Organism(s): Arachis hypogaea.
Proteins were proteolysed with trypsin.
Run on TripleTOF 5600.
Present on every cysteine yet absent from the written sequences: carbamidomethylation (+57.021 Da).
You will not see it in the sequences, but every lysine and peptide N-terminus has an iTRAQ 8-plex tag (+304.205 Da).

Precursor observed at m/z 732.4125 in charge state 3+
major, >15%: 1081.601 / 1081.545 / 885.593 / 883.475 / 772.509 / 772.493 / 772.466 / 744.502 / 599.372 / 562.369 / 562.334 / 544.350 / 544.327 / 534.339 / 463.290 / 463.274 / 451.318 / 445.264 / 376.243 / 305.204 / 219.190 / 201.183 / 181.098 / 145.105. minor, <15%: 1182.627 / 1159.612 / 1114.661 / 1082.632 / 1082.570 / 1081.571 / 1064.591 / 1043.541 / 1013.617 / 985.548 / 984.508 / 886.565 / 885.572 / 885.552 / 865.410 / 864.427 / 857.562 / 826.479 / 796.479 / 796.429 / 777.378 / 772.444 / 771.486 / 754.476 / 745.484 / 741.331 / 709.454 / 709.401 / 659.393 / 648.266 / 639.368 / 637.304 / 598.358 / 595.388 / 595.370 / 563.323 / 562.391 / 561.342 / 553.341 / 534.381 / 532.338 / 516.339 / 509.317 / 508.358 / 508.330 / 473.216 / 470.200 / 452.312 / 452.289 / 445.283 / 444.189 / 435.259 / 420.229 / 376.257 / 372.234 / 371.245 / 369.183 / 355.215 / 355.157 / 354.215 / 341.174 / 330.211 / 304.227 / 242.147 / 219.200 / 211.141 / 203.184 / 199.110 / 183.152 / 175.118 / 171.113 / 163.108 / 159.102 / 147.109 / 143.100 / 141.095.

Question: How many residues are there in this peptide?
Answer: It contains 16 residues.

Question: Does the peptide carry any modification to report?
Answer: No.

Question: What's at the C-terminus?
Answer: K, that is, lysine.

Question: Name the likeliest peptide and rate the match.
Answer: ASVPLIQTPTSSNSGK
How sure: high

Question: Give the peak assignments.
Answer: 355.215 y4++, 376.243 b1, 445.264 b2-H2O, 451.318 y1, 463.290 b2, 508.330 y2, 544.350 b3-H2O, 595.370 y3, 659.393 b4, 709.401 y4, 754.476 b5-H2O, 772.493 b5, 796.429 y5, 883.475 y6, 885.572 b6, 984.508 y7, 1013.617 b7, 1081.571 y8, 1082.570 y8 isotope, 1114.661 b8, 1182.627 y9

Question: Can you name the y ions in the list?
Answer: y1, y2, y3, y4, y5, y6, y7, y8 and y9.

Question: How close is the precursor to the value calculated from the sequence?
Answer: Theoretical m/z = 732.4212, thus error = -11.9 ppm.